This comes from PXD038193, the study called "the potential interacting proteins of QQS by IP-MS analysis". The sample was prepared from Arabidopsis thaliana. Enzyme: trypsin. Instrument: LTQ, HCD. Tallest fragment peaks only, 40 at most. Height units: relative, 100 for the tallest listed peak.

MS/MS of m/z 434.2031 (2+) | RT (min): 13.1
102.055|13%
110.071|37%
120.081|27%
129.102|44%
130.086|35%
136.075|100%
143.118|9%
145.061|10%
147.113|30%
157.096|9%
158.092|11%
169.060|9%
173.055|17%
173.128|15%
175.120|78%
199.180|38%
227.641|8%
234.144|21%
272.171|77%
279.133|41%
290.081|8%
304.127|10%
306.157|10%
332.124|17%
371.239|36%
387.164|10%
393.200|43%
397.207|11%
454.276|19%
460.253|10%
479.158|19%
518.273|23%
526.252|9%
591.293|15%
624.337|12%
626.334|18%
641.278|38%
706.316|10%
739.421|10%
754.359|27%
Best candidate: EGYM(ox)VPR [99%]
Modifications: oxidation on M4
Calculated monoisotopic mass: 866.3956 Da
Precursor error: -4.6 ppm
Share of listed intensity explained: 41%
Backbone bonds with an ion: 4 of 6
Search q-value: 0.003
Observed mass: 866.392 Da
Identified fragments: immonium Y (136.075), y(1) (175.120), y(2) (272.171), y(3) (371.239), y(4) (518.273), b(4)-H2O (479.158), y(4)-CH4SO (454.276), b(3)-H2O (332.124), a(1) (102.055), y(1)-NH3 (158.092), b(2)-H2O (169.060)